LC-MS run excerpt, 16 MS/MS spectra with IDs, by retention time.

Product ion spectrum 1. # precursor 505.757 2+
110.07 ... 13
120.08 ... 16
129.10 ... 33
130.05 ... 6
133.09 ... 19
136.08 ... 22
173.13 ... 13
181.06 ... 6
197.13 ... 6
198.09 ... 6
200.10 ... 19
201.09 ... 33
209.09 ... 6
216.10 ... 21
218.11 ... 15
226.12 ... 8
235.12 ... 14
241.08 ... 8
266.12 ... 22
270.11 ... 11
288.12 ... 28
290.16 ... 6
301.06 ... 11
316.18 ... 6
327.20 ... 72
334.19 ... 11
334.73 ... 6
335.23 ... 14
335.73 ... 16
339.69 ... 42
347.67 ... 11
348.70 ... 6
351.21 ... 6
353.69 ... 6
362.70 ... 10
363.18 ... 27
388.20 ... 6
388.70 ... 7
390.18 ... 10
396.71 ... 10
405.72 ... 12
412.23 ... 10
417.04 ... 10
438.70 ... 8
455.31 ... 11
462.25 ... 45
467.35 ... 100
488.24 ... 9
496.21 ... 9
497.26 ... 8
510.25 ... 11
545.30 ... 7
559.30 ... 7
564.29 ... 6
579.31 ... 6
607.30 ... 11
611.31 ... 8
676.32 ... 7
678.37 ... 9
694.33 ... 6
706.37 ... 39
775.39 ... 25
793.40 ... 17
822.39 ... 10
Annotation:
- 218.11: y2 +QA
- 197.13: b2 +VP
- 334.19: b3 +H
- 462.25: b4 +Q
- 559.30: b5 +P
- 706.37: b6 +F
- 353.69: b6^2+
- 793.40: b7 +S
- 200.10: y2-H2O
- 201.09: y2-NH3
- 288.12: y3-NH3
- 316.18: b3-H2O
- 775.39: b7-H2O
- 388.20: b7-H2O^2+
- 678.37: a6
- 363.18: internal PHQ
- 510.25: internal HQPF
- 607.30: internal PHQPF
- 694.33: internal PHQPFS
- 110.07: imm. H
- 120.08: imm. F
Possible identities:
1. VPHQPFSQA [99%]
Mods: none | Monoisotopic mass: 1009.4981 Da | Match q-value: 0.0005

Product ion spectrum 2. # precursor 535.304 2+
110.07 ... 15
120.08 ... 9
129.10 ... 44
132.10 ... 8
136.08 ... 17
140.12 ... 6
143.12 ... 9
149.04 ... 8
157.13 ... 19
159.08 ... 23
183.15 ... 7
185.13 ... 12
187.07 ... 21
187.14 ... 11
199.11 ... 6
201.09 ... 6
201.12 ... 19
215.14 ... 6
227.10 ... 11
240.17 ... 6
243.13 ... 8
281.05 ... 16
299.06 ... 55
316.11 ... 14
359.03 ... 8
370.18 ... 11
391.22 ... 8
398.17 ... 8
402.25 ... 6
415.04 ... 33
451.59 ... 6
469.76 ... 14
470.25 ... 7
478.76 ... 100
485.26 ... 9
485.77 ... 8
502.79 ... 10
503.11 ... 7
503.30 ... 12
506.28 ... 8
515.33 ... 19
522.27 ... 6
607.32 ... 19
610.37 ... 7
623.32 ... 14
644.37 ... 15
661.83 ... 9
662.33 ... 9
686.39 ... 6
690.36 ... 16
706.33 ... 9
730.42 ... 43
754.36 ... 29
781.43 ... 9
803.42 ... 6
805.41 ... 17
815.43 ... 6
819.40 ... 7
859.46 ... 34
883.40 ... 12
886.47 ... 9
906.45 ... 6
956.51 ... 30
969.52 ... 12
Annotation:
- 402.25: y3 +RQV
- 515.33: y4 +I
- 730.42: y6 +SQ
- 859.46: y7 +E
- 956.51: y8 +P
- 478.76: y8^2+
- 469.76: y8-H2O^2+
- 183.15: a2
Possible identities:
1. IPESQIRQV [99%]
Mods: none | Monoisotopic mass: 1068.5928 Da | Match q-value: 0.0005

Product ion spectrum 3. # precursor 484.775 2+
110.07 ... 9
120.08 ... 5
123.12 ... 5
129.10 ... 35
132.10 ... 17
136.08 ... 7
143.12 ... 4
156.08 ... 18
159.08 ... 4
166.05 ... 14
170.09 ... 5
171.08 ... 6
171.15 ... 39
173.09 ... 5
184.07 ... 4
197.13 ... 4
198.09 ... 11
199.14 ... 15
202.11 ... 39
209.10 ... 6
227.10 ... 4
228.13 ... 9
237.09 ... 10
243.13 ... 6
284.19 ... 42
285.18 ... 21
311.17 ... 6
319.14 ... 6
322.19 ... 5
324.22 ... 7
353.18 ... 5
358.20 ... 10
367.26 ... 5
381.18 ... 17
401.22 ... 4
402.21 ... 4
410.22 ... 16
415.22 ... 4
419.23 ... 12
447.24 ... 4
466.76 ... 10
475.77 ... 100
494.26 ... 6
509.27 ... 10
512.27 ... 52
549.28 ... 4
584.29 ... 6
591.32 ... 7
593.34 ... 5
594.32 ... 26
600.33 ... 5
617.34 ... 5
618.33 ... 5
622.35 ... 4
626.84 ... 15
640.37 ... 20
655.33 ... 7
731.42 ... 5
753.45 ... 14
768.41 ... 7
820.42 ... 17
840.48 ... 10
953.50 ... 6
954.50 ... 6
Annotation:
- 132.10: y1 +L
- 358.20: y3 +PE
- 415.22: y4 +G
- 512.27: y5 +P
- 640.37: y6 +K
- 753.45: y7 +I
- 840.48: y8 +S
- 419.23: b8^2+
- 243.13: y2-H2O
- 494.26: y5-H2O
- 622.35: y6-H2O
- 198.09: b2-H2O
- 311.17: b3-H2O
- 593.34: b6-H2O
- 594.32: b6-NH3
- 820.42: b8-NH3
- 410.22: b8-H2O^2+
- 475.77: p-H2O^2+
- 227.10: internal PE
- 381.18: internal PGPE
Possible identities:
1. QSIKPGPEL [99%]
Mods: none | Monoisotopic mass: 967.5338 Da | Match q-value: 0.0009

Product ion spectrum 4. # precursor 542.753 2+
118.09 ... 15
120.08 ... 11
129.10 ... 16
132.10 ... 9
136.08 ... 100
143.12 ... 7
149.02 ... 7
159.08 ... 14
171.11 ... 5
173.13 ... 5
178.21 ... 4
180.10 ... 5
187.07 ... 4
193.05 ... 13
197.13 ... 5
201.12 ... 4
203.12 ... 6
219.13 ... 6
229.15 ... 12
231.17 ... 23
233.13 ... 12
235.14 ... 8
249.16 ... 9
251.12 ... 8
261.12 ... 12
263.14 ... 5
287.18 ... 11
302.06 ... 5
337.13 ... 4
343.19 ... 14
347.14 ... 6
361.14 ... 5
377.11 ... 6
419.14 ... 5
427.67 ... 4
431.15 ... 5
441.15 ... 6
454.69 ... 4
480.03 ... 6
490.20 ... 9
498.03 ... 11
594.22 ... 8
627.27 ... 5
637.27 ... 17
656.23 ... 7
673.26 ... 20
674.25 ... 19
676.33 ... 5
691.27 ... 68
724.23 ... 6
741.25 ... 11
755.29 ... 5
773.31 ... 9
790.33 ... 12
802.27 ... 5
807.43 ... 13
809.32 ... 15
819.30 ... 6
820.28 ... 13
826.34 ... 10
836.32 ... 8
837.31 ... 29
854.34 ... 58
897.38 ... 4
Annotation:
- 118.09: y1 +V
- 231.17: y2 +I
- 261.12: b2 +IM(+15.99)
- 490.20: b4 +ND
- 691.27: b6 +SN
- 854.34: b7 +Y
- 197.13: b2-CH4SO
- 627.27: b6-CH4SO
- 673.26: b6-H2O
- 674.25: b6-NH3
- 790.33: b7-CH4SO
- 836.32: b7-H2O
- 837.31: b7-NH3
- 826.34: a7
- 377.11: internal M(+15.99)ND
- 431.15: internal NDSN
- 136.08: imm. Y
Possible identities:
1. IM(+15.99)NDSNYIV [99%]
Mods: oxidation on M2 | Monoisotopic mass: 1083.4907 Da | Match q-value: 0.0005

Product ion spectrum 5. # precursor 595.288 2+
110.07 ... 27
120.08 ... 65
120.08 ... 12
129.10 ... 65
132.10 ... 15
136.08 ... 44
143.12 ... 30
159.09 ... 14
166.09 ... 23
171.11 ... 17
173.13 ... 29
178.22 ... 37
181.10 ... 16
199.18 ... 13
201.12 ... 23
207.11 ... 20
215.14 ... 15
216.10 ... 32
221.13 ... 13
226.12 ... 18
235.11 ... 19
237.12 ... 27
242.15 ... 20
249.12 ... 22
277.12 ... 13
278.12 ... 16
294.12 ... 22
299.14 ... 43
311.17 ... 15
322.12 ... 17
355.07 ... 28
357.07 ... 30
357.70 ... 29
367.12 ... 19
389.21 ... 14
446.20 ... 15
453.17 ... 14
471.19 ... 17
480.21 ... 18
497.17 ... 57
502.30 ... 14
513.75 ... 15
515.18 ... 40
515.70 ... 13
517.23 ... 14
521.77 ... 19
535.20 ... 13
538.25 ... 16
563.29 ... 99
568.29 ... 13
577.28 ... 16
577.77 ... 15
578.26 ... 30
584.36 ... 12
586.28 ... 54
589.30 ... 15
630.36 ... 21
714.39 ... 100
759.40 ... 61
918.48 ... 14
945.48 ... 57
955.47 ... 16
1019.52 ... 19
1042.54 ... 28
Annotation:
- 389.21: y3 +RDV
- 502.30: y4 +I
- 630.36: y5 +Q
- 759.40: y6 +E
- 945.48: y7 +W
- 1042.54: y8 +P
- 521.77: y8^2+
- 181.10: b2-CH4SO
- 563.29: p-CH4SO^2+
- 586.28: p-H2O^2+
- 159.09: imm. W
Possible identities:
1. M(+15.99)PWEQIRDV [99%]
Mods: oxidation on M1 | Monoisotopic mass: 1188.5597 Da | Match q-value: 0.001

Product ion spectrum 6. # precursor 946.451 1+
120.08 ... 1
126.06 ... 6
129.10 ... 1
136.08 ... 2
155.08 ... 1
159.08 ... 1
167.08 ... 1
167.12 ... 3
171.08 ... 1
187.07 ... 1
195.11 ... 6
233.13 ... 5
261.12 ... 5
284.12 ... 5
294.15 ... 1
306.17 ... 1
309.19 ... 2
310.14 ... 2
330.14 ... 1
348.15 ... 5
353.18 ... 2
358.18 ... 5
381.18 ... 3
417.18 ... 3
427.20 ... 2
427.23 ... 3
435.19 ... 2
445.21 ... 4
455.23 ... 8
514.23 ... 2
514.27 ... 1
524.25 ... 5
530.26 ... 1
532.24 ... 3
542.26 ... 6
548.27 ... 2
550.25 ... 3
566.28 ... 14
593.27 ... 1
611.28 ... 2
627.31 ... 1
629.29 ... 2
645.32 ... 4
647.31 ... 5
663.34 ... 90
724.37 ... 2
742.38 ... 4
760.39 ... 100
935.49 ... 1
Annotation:
- 306.17: y3 +SSI
- 566.28: y5 +PY
- 663.34: y6 +P
- 760.39: y7 +P
- 187.07: b2 +DA
- 284.12: b3 +P
- 381.18: b4 +P
- 548.27: y5-H2O
- 645.32: y6-H2O
- 742.38: y7-H2O
- 159.08: a2
- 353.18: a4
- 167.12: internal PP-CO
- 195.11: internal PP
- 233.13: internal PY-CO
- 261.12: internal PY
- 330.14: internal PYS-H2O
- 348.15: internal PYS
- 358.18: internal PPY
- 435.19: internal PYSS
- 445.21: internal PPYS
- 455.23: internal PPPY
- 532.24: internal PPYSS
- 542.26: internal PPPYS
- 629.29: internal PPPYSS
- 136.08: imm. Y
Possible identities:
1. DAPPPYSSI [99%]
Mods: none | Monoisotopic mass: 945.4444 Da | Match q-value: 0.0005

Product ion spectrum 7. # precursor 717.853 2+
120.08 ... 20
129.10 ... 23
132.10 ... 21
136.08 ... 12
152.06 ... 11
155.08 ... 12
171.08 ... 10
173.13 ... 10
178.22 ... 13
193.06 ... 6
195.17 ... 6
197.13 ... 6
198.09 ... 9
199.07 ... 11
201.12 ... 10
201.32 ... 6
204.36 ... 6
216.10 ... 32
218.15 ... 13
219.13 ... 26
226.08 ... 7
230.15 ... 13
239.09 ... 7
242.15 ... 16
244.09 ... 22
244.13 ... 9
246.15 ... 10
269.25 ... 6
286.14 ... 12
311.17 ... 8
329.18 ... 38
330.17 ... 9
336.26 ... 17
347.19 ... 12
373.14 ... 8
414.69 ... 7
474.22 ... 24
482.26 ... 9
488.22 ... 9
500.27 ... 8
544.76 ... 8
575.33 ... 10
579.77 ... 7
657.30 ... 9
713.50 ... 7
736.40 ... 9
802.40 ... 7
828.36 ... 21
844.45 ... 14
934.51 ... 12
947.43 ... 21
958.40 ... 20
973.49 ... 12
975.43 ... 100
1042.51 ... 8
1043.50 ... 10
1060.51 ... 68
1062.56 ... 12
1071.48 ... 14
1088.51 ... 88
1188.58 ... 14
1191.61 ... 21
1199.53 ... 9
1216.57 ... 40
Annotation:
- 132.10: y1 +L
- 219.13: y2 +S
- 347.19: y3 +Q
- 934.51: y8
- 1062.56: y9 +Q
- 1191.61: y10 +E
- 244.09: b2 +NE
- 373.14: b3 +E
- 657.30: b5 +QR
- 828.36: b7 +NG
- 414.69: b7^2+
- 975.43: b8 +F
- 488.22: b8^2+
- 1088.51: b9 +I
- 544.76: b9^2+
- 1216.57: b10 +Q
- 201.12: y2-H2O
- 329.18: y3-H2O
- 330.17: y3-NH3
- 226.08: b2-H2O
- 958.40: b8-NH3
- 1071.48: b9-NH3
- 1199.53: b10-NH3
- 216.10: a2
- 947.43: a8
- 1060.51: a9
- 1188.58: a10
- 242.15: internal IQ
- 120.08: imm. F
Possible identities:
1. NEEQRNGFIQSL [99%]
Mods: none | Monoisotopic mass: 1433.6899 Da | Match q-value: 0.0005

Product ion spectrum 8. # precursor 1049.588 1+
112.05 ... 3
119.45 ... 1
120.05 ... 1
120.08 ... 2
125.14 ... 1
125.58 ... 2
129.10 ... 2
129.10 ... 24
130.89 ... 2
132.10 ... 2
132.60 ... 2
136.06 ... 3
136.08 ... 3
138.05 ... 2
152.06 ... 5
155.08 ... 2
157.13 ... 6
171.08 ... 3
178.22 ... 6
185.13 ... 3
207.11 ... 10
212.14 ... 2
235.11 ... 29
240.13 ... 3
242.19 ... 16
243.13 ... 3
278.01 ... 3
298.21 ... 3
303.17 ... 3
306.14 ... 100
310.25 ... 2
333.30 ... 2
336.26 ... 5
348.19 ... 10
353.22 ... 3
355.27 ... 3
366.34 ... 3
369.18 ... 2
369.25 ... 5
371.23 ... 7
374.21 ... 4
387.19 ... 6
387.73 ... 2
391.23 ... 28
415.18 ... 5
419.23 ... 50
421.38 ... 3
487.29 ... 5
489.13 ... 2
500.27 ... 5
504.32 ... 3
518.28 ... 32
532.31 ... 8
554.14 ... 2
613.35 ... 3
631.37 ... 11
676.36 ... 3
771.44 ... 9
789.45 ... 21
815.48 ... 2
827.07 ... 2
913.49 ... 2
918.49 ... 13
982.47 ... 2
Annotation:
- 132.10: y1 +L
- 518.28: y4 +KEE
- 631.37: y5 +I
- 815.48: y7 +AI
- 235.11: b2 +AY
- 306.14: b3 +A
- 419.23: b4 +I
- 532.31: b5 +I
- 789.45: b7 +KE
- 918.49: b8 +E
- 243.13: y2-H2O
- 500.27: y4-H2O
- 613.35: y5-H2O
- 771.44: b7-H2O
- 207.11: a2
- 391.23: a4
- 504.32: a5
- 157.13: internal AI-CO
- 185.13: internal AI
- 242.19: internal IK
- 298.21: internal AII
- 348.19: internal YAI
- 353.22: internal IKE-H2O
- 355.27: internal IIK
- 369.18: internal KEE-H2O
- 371.23: internal IKE
- 387.19: internal KEE
- 136.08: imm. Y
Possible identities:
1. AYAIIKEEL [99%]
Mods: none | Monoisotopic mass: 1048.5805 Da | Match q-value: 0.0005

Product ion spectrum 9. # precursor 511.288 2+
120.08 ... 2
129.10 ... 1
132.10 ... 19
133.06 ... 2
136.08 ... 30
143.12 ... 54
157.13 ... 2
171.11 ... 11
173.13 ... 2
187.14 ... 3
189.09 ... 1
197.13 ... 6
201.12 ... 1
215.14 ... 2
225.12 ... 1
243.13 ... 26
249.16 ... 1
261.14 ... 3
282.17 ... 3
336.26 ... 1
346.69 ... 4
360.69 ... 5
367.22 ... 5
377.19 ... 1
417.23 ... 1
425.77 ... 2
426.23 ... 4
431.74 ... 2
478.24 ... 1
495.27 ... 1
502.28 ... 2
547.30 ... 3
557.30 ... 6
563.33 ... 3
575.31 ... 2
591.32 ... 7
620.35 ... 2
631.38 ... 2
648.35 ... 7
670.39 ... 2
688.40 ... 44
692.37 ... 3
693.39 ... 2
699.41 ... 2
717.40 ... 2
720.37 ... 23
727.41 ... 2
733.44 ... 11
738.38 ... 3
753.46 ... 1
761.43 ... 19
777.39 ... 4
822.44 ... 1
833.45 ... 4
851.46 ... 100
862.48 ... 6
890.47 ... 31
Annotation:
- 132.10: y1 +L
- 261.14: y2 +E
- 631.38: y5 +RTI
- 688.40: y6 +G
- 851.46: y7 +Y
- 426.23: y7^2+
- 171.11: b2 +GL
- 547.30: b5 +YGR
- 648.35: b6 +T
- 761.43: b7 +I
- 890.47: b8 +E
- 243.13: y2-H2O
- 670.39: y6-H2O
- 833.45: y7-H2O
- 417.23: y7-H2O^2+
- 143.12: a2
- 620.35: a6
- 733.44: a7
- 862.48: a8
- 502.28: p-H2O^2+
- 187.14: internal TI-CO
- 197.13: internal TI-H2O
- 215.14: internal TI
- 377.19: internal YGR
- 478.24: internal YGRT
- 136.08: imm. Y
Possible identities:
1. GLYGRTIEL [99%]
Mods: none | Monoisotopic mass: 1020.5604 Da | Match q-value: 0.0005

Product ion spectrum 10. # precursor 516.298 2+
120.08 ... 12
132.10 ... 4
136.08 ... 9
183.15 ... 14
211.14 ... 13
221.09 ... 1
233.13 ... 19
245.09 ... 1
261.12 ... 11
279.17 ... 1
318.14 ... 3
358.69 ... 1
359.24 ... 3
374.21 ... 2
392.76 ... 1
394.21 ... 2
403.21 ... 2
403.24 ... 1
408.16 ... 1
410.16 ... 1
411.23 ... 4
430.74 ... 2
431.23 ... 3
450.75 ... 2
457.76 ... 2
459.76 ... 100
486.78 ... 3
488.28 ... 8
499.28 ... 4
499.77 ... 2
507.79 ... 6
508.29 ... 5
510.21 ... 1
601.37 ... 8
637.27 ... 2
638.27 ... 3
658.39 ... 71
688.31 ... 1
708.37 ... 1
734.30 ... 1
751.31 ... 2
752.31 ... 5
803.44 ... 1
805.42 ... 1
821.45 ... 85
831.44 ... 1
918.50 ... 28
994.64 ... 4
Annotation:
- 132.10: y1 +I
- 359.24: y3 +RA
- 488.28: y4 +E
- 601.37: y5 +L
- 658.39: y6 +G
- 821.45: y7 +Y
- 411.23: y7^2+
- 918.50: y8 +P
- 459.76: y8^2+
- 211.14: b2 +LP
- 374.21: b3 +Y
- 431.23: b4 +G
- 450.75: b8^2+
- 803.44: y7-H2O
- 183.15: a2
- 403.24: a4
- 221.09: internal YG
- 233.13: internal PY-CO
- 261.12: internal PY
- 318.14: internal PYG
- 136.08: imm. Y
Possible identities:
1. LPYGLERAI [99%]
Mods: none | Monoisotopic mass: 1030.5811 Da | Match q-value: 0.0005

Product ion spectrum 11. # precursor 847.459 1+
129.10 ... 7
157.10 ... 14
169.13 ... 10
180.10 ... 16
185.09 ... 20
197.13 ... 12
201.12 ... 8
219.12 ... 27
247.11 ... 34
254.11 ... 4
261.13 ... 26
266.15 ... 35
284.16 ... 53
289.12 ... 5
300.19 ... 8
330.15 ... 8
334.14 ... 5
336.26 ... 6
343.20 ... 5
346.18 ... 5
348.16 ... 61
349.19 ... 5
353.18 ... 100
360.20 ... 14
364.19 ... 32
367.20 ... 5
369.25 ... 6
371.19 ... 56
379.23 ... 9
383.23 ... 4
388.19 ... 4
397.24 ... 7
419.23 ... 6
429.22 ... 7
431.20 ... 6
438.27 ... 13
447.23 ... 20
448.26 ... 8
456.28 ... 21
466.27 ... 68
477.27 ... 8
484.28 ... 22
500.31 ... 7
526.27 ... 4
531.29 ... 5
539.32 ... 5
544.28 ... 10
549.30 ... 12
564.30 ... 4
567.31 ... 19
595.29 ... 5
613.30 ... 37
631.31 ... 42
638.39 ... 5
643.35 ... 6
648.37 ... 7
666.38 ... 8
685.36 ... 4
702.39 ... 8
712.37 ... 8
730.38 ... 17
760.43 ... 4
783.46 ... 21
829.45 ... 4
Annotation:
- 364.19: y3 +M(+15.99)VV
- 477.27: y4 +I
- 564.30: y5 +S
- 760.43: y7 +PV
- 185.09: b2 +SP
- 284.16: b3 +V
- 371.19: b4 +S
- 484.28: b5 +I
- 631.31: b6 +M(+15.99)
- 730.38: b7 +V
- 300.19: y3-CH4SO
- 346.18: y3-H2O
- 500.31: y5-CH4SO
- 353.18: b4-H2O
- 466.27: b5-H2O
- 567.31: b6-CH4SO
- 613.30: b6-H2O
- 666.38: b7-CH4SO
- 712.37: b7-H2O
- 157.10: a2
- 343.20: a4
- 456.28: a5
- 702.39: a7
- 783.46: p-CH4SO
- 829.45: p-H2O
- 169.13: internal PV-CO
- 197.13: internal PV
- 201.12: internal SI
- 219.12: internal M(+15.99)V-CO
- 247.11: internal M(+15.99)V
- 261.13: internal IM(+15.99)
- 330.15: internal SIM(+15.99)-H2O
- 348.16: internal SIM(+15.99)
- 360.20: internal IM(+15.99)V
- 397.24: internal PVSI
- 447.23: internal VSIM(+15.99)
- 544.28: internal PVSIM(+15.99)
- 643.35: internal PVSIM(+15.99)V
Possible identities:
1. SPVSIM(+15.99)VV [99%]
Mods: oxidation on M6 | Monoisotopic mass: 846.4521 Da | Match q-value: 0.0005

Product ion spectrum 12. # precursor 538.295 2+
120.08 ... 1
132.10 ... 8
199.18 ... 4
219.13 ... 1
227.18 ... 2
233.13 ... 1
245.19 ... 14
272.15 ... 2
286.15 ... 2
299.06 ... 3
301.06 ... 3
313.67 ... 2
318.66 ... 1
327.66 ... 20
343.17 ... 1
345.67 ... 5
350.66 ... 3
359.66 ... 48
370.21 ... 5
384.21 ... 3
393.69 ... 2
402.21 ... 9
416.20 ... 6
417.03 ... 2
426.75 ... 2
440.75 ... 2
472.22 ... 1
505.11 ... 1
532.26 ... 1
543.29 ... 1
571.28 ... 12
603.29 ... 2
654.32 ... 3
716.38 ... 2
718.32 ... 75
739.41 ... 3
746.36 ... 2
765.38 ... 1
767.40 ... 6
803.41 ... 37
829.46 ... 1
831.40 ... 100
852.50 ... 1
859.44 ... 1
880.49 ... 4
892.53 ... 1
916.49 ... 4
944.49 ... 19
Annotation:
- 132.10: y1 +I
- 245.19: y2 +L
- 343.17: b3 +DAR
- 472.22: b4 +E
- 571.28: b5 +V
- 286.15: b5^2+
- 718.32: b6 +M(+15.99)
- 359.66: b6^2+
- 831.40: b7 +I
- 416.20: b7^2+
- 944.49: b8 +L
- 227.18: y2-H2O
- 654.32: b6-CH4SO
- 350.66: b6-H2O^2+
- 767.40: b7-CH4SO
- 880.49: b8-CH4SO
- 543.29: a5
- 803.41: a7
- 916.49: a8
- 532.26: internal REVM(+15.99)
Possible identities:
1. DAREVM(+15.99)ILI [99%]
Mods: oxidation on M6 | Monoisotopic mass: 1074.5743 Da | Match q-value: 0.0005

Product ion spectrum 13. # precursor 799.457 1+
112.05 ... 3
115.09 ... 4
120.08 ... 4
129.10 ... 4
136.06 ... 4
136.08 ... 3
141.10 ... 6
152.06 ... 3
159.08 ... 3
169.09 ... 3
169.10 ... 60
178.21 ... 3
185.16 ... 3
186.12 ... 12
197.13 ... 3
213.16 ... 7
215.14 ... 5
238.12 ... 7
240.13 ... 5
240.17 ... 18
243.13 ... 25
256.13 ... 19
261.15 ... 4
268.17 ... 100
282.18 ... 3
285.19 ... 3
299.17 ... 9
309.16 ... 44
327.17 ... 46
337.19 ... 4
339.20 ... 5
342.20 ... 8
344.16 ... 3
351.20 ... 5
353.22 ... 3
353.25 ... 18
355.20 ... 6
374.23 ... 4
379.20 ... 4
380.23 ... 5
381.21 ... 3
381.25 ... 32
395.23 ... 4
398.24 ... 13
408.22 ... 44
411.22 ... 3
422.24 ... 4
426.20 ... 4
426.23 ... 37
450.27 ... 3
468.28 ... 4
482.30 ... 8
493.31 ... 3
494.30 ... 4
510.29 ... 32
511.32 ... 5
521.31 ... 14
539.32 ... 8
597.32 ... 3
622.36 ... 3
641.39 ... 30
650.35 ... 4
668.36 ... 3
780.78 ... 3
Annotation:
- 261.15: y2 +EI
- 374.23: y3 +L
- 641.39: y6 +PAV
- 159.08: b2 +SA
- 256.13: b3 +P
- 327.17: b4 +A
- 426.23: b5 +V
- 539.32: b6 +L
- 668.36: b7 +E
- 243.13: y2-H2O
- 309.16: b4-H2O
- 408.22: b5-H2O
- 521.31: b6-H2O
- 650.35: b7-H2O
- 299.17: a4
- 398.24: a5
- 511.32: a6
- 240.13: internal APA
- 268.17: internal PAV
- 339.20: internal APAV
- 342.20: internal VLE
- 381.25: internal PAVL
- 510.29: internal PAVLE
Possible identities:
1. SAPAVLEI [99%]
Mods: none | Monoisotopic mass: 798.4487 Da | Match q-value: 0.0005

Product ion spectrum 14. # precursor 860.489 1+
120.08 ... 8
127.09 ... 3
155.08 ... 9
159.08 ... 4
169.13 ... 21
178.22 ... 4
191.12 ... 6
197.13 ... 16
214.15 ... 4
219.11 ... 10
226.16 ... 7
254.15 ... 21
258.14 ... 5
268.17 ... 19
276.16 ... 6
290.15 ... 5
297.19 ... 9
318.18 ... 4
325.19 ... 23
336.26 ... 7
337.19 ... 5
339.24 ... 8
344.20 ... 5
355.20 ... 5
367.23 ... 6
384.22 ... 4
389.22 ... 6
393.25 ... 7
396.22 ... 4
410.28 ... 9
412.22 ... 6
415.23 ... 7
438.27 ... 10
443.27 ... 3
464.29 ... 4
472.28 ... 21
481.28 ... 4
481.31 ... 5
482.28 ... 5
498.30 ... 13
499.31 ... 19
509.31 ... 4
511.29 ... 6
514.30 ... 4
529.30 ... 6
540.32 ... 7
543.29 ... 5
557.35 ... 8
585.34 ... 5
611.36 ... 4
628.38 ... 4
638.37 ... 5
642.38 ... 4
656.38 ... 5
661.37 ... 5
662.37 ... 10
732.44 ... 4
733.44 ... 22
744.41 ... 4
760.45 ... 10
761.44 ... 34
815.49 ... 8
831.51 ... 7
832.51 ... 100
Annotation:
- 276.16: y3 +ASV
- 472.28: y5 +PV
- 529.30: y6 +G
- 642.38: y7 +L
- 219.11: b2 +FA
- 389.22: b4 +LG
- 585.34: b6 +PV
- 656.38: b7 +A
- 258.14: y3-H2O
- 511.29: y6-H2O
- 638.37: b7-H2O
- 191.12: a2
- 557.35: a6
- 628.38: a7
- 120.08: imm. F
Possible identities:
1. FALGPVASV [90%]
Mods: none | Monoisotopic mass: 859.4804 Da | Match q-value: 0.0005

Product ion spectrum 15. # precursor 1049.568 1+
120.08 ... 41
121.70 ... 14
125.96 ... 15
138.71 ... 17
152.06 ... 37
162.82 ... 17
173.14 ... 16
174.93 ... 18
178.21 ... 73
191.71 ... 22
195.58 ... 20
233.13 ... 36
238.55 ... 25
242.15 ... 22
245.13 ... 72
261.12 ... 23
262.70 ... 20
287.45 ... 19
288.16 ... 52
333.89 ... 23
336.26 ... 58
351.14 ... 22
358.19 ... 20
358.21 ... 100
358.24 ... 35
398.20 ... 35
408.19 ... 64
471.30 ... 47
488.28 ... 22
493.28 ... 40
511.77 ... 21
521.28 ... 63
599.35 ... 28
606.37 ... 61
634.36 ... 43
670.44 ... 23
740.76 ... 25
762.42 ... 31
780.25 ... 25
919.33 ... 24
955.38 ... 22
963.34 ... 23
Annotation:
- 288.16: y3 +PTA
- 261.12: b2 +YP
- 408.19: b3 +F
- 521.28: b4 +L
- 634.36: b5 +L
- 762.42: b6 +Q
- 398.20: y4-H2O
- 233.13: a2
- 493.28: a4
- 606.37: a5
- 358.21: internal PFL
- 471.30: internal PFLL
- 599.35: internal PFLLQ
- 120.08: imm. F
Possible identities:
1. YPFLLQPTA [99%]
Mods: none | Monoisotopic mass: 1048.5593 Da | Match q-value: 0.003

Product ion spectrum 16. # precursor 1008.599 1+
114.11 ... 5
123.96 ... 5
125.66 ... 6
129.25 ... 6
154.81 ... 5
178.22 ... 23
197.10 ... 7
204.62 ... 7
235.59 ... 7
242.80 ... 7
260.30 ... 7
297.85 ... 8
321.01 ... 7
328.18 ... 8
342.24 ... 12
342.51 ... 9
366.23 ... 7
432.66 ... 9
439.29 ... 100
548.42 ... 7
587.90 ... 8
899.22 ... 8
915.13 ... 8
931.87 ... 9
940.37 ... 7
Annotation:
- 342.24: y3 +PLI
- 439.29: y4 +P
- 328.18: b3 +VLD
Possible identities:
1. VLDELPPLI [90%]
Mods: none | Monoisotopic mass: 1007.5903 Da | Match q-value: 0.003

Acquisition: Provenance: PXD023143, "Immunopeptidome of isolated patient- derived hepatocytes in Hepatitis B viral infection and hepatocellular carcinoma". Sample origin: Homo sapiens. Sample details: extract: HLA-I bound peptides (immunoprecipitation). No digest: the peptides were measured without adding a protease. Fragment spectra were generated by HCD and measured on Orbitrap Fusion Lumos.